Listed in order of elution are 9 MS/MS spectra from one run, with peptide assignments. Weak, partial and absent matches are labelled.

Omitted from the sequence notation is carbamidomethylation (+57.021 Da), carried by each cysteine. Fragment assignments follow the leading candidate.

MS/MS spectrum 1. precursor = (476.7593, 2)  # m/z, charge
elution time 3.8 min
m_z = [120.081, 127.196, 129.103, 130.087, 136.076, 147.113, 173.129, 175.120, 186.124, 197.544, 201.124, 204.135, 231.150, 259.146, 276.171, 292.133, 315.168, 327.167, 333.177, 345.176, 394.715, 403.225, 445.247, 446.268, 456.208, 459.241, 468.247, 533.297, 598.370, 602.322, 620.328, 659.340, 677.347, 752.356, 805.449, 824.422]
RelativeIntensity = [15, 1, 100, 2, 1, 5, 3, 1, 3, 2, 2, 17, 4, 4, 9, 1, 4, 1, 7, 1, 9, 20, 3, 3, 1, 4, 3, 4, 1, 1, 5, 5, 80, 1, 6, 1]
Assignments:
immonium F	120.081
y1-H2O	129.103
y1-NH3	130.087
y1	147.113
int. SL-CO	173.129
y2-H2O	186.124
int. SL	201.124
y2	204.135
b2-NH3	259.146
b2	276.171
y3-H2O	315.168
y3	333.177
int. GSSL	345.176
y8-NH3(2+)	394.715
y8(2+)	403.225
precursor-NH3(2+)	468.247
y5	533.297
y7-H2O	659.340
y7	677.347
y8	805.449
Likeliest peptide: FKGSSLEGK
Match probability: 98%
Mods: none
Monoisotopic mass: 951.5025 Da
Bond coverage: 6 of 8
Residues whose order the peaks leave open: G3-S4, S5-L6

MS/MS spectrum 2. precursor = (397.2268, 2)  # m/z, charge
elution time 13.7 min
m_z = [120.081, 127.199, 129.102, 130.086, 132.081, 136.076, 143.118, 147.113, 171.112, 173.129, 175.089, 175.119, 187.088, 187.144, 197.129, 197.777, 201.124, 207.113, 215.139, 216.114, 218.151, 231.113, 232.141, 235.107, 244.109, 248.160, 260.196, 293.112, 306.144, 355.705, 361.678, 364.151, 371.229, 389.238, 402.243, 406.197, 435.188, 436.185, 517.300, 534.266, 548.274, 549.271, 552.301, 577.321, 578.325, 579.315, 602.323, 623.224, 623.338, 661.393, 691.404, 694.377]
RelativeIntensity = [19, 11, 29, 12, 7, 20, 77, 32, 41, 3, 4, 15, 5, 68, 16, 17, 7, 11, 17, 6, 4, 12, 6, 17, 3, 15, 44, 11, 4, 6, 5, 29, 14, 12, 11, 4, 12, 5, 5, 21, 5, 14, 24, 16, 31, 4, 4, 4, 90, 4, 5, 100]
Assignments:
y1-H2O	129.102
y1-NH3	130.086
immonium Y	136.076
a2	143.118
y1	147.113
b2	171.112
int. AY-CO	207.113
int. AY	235.107
y2	260.196
int. YE	293.112
int. AAY	306.144
int. AYE	364.151
y3-H2O	371.229
y3	389.238
int. YEL	406.197
int. AAYE	435.188
y4	552.301
y5	623.338
y6	694.377
Likeliest peptide: VAAYELK
Match probability: 98%
Mods: none
Monoisotopic mass: 792.4382 Da
Bond coverage: 6 of 6
Residues whose order the peaks leave open: none

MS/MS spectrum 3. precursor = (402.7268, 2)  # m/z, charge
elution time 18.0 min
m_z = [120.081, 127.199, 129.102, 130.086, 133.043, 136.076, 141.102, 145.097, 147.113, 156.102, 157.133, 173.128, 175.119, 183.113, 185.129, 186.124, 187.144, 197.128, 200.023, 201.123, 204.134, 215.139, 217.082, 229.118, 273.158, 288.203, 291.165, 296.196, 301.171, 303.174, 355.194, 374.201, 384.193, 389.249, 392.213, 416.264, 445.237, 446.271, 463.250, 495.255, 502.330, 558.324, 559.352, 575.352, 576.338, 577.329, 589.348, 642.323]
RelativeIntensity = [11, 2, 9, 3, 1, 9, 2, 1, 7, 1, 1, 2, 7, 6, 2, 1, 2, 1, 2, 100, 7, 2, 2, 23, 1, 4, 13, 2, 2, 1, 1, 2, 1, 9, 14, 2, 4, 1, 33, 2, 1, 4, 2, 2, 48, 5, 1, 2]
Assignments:
y1-H2O	129.102
y1-NH3	130.086
y1	147.113
int. LA-CO	157.133
int. LA	185.129
y2-H2O	186.124
a2	201.123
y2	204.134
b2	229.118
y3-H2O	273.158
y3	291.165
y4-H2O	374.201
y4	392.213
y5-H2O	445.237
y5	463.250
y6-H2O	558.324
y6	576.338
Likeliest peptide: DLLATSGK
Match probability: 98%
Mods: none
Monoisotopic mass: 803.4389 Da
Bond coverage: 6 of 7
Residues whose order the peaks leave open: D1-L2

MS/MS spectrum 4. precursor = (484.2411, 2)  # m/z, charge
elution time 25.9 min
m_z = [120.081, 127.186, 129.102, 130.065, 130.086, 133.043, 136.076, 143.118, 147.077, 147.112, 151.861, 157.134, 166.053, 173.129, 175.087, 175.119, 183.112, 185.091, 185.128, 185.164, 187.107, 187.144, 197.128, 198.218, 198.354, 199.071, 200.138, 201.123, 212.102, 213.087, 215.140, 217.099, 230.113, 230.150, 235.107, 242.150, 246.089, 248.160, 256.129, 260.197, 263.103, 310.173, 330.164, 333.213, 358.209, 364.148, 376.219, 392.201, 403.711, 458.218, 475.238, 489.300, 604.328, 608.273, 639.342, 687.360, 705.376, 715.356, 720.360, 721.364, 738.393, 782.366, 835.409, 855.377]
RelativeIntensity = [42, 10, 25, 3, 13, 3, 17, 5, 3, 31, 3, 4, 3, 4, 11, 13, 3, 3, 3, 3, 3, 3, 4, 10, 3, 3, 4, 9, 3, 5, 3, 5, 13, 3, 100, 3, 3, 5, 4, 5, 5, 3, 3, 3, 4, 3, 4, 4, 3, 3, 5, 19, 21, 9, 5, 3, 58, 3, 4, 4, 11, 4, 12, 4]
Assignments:
immonium F	120.081
y1-H2O	129.102
y1-NH3	130.086
y1	147.112
int. QT-H2O	212.102
int. QT	230.113
y2-H2O	230.150
a2	235.107
int. LQ	242.150
y2	248.160
b2	263.103
int. TDL	330.164
y3-H2O	358.209
b3	364.148
y3	376.219
precursor-H2O(2+)	475.238
y4	489.300
y5	604.328
y6-H2O	687.360
y6	705.376
y7-NH3	835.409
Likeliest peptide: DFTDLQTK
Match probability: 95%
Mods: none
Monoisotopic mass: 966.4658 Da
Bond coverage: 6 of 7
Residues whose order the peaks leave open: D1-F2

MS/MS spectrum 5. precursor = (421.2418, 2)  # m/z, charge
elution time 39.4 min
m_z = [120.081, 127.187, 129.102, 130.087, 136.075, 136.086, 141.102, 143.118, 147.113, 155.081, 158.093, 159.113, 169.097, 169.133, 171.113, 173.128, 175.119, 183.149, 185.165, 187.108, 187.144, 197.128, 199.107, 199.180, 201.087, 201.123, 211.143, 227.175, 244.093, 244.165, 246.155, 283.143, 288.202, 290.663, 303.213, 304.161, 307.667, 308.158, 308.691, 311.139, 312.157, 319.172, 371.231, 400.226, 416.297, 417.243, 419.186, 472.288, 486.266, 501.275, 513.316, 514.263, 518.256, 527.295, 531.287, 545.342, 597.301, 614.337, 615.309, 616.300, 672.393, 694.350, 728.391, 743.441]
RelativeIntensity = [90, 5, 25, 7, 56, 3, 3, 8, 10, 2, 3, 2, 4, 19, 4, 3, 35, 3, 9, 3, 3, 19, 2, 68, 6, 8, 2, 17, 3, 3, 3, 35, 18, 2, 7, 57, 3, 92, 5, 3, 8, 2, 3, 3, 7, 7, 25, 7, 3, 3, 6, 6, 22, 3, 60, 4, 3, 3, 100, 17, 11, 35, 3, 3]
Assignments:
y1-NH3	158.093
int. PV-CO	169.133
y1	175.119
int. LP-CO	183.149
int. PV	197.128
a2	199.180
int. LP	211.143
b2	227.175
y2	304.161
y5(2+)	308.158
int. PVD	312.157
y3	419.186
y4	518.256
y5-H2O	597.301
y5	615.309
y6	728.391
Likeliest peptide: LLPVDER
Match probability: 95%
Mods: none
Monoisotopic mass: 840.4705 Da
Bond coverage: 6 of 6
Residues whose order the peaks leave open: none

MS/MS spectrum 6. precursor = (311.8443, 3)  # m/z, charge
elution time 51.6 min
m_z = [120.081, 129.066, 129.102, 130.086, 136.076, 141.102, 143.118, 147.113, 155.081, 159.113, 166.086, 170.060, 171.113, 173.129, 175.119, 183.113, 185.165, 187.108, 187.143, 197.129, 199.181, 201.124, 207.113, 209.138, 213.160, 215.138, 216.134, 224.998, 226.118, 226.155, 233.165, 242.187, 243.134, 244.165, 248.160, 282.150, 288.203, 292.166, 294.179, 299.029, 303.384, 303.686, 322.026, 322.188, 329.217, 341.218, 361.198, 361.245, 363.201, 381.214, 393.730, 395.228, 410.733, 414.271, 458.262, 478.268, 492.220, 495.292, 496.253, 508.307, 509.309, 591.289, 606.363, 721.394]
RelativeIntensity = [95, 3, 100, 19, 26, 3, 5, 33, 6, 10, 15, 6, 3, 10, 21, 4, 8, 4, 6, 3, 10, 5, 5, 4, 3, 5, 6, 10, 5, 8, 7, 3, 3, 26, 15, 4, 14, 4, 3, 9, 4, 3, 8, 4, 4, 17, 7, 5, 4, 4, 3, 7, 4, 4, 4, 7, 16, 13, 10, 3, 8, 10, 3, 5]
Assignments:
immonium F	120.081
y1-H2O	129.102
y1-NH3	130.086
immonium Y	136.076
y1	147.113
y3(2+)	171.113
y2-H2O	226.155
y2	244.165
int. PPP	292.166
y6-NH3(2+)	303.686
y3	341.218
y7(2+)	393.730
y5-NH3	478.268
y5	495.292
b4	496.253
y6-NH3	606.363
Likeliest peptide: FYKGPPPK
Match probability: 95%
Mods: none
Monoisotopic mass: 932.5120 Da
Bond coverage: 6 of 7
Residues whose order the peaks leave open: Y2-K3

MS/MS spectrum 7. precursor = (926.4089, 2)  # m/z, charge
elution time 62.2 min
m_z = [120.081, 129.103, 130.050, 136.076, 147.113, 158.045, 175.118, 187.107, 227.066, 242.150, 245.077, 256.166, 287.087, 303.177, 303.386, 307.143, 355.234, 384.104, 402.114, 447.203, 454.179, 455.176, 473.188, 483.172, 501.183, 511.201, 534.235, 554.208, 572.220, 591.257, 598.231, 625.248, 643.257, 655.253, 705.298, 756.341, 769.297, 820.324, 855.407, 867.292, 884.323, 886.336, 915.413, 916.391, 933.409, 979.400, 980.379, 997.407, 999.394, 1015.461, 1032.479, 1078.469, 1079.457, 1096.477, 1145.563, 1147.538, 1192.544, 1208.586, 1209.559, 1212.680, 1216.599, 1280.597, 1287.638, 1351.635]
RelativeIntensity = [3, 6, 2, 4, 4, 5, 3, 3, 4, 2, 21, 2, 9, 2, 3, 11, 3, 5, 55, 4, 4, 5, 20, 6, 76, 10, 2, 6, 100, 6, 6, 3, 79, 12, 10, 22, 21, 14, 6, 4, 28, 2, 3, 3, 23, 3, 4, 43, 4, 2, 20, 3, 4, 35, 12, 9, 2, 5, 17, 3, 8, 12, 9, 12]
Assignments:
y1-H2O	129.103
a1	130.050
y1	147.113
b1	158.045
a2	245.077
y2	307.143
y4-CH4SO	447.203
y3	454.179
y4	511.201
y5-CH4SO	534.235
y6-CH4SO	591.257
y5	598.231
y6	655.253
y7-CH4SO	705.298
b7	756.341
y7	769.297
y8-CH4SO	820.324
y8-NH3	867.292
y8	884.323
y10-CH4SO	1032.479
y10-H2O	1078.469
y10-NH3	1079.457
y10	1096.477
Likeliest peptide: [Acetyl]-DDDVVAVIVDNGSGM[Oxidation]CK
Match probability: 70%

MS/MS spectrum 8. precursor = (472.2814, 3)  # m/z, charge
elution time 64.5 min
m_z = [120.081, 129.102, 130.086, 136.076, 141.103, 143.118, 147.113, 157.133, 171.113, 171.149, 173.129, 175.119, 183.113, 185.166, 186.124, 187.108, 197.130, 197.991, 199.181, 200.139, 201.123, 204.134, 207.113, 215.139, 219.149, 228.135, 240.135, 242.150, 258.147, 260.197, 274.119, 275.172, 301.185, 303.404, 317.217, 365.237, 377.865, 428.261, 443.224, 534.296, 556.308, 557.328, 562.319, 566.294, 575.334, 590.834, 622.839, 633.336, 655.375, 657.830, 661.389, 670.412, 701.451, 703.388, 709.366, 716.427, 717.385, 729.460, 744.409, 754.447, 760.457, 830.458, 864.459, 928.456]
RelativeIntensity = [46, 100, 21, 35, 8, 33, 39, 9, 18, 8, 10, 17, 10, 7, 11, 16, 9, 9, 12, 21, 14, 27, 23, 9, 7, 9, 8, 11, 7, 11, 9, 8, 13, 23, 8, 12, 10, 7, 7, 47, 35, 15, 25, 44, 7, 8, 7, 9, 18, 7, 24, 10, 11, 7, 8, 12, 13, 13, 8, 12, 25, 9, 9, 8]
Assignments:
y1-H2O	129.102
y1-NH3	130.086
y1	147.113
y2-H2O	186.124
y2-NH3	187.108
y2	204.134
b2-H2O	240.135
int. LAG	242.150
b2	258.147
y3	275.172
b4	443.224
b5	556.308
y6	562.319
b6	655.375
y7	661.389
b7	754.447
y8	760.457
Likeliest peptide: KEGQIVVVSSLAGK
Match probability: 99%
Mods: none
Monoisotopic mass: 1413.8191 Da
Bond coverage: 9 of 13
Residues whose order the peaks leave open: K1-E2, G3-Q4, S9-L11

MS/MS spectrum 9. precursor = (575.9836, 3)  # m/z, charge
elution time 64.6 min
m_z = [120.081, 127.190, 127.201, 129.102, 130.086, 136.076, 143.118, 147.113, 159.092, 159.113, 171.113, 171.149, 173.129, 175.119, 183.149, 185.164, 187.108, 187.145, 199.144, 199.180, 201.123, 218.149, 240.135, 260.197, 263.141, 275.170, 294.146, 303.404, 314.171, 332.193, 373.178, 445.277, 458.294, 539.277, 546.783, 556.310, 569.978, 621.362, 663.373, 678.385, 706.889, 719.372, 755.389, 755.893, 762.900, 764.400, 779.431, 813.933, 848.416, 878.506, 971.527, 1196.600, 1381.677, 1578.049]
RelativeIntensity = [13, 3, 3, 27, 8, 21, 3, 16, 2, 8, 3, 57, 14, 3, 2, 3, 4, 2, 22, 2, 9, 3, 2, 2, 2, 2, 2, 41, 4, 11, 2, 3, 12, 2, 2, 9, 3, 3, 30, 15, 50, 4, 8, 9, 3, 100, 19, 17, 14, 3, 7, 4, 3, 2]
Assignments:
y1-H2O	129.102
y1-NH3	130.086
int. GI-CO	143.118
y1	147.113
int. GI	171.113
a2	171.149
b2	199.144
y2-NH3	201.123
y2	218.149
y3	275.170
b3	314.171
y4	332.193
y5	445.277
precursor-H2O(3+)	569.978
y13(2+)	663.373
y14(2+)	706.889
y15-H2O(2+)	755.389
y15-NH3(2+)	755.893
y15(2+)	764.400
y16(2+)	813.933
y10	971.527
Likeliest peptide: VVDSPTRPVCGILGGAK
Match probability: 99%
Mods: only the fixed ones
Monoisotopic mass: 1724.9243 Da
Bond coverage: 10 of 16
Residues whose order the peaks leave open: P5-R7, P8-I12

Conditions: Digestion of the proteins employed trypsin. Peptides were fragmented with HCD.